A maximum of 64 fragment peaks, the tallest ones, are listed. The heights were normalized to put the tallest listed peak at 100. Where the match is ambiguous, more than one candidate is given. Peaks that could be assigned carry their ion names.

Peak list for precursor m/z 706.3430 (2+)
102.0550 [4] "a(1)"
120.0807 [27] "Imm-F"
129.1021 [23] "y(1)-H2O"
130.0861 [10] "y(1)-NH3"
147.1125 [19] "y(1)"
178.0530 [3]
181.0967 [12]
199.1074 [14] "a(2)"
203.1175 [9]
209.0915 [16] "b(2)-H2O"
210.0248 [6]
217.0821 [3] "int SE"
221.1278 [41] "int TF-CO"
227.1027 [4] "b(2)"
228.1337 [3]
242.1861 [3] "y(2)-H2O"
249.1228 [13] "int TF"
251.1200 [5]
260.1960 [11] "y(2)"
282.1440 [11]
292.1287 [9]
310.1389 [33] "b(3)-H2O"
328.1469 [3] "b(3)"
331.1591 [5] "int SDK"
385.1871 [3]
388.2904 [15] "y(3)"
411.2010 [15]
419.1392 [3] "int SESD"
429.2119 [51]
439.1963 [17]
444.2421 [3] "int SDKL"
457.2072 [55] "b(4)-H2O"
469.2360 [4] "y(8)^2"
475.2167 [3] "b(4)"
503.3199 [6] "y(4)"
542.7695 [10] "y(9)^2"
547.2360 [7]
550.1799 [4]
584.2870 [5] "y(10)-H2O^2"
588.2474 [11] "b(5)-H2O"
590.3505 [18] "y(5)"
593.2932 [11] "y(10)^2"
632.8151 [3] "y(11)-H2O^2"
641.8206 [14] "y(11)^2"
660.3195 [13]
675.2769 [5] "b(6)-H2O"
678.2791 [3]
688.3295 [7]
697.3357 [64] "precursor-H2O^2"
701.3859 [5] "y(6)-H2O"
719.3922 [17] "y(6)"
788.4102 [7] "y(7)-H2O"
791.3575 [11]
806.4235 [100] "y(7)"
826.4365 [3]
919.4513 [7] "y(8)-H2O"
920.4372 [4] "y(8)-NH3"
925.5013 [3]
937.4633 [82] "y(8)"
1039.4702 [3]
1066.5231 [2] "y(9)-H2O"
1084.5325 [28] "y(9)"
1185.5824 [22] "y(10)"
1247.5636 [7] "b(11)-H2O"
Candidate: EPTFMSESDKLK
Match confidence: 0.99
Modified residues: none; Chemical formula: C61H98N14O22S; Monoisotopic mass: 1410.6701 Da; Share of listed intensity explained: 79%; Protein's organism: Drosophila melanogaster; Observed mass: 1410.671 Da; Stretches of unproven order: none

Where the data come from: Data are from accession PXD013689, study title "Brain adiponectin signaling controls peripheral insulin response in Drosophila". The sample material stems from Drosophila melanogaster. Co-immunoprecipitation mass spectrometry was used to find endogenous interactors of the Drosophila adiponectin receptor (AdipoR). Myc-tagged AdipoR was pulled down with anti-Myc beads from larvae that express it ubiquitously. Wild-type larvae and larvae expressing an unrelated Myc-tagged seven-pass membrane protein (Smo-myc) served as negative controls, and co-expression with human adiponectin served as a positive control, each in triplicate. Conditions of this sample: material: whole larvae lysate; extract: anti-Myc immunoprecipitation. The digestion used trypsin. For these measurements the instrument was Q Exactive.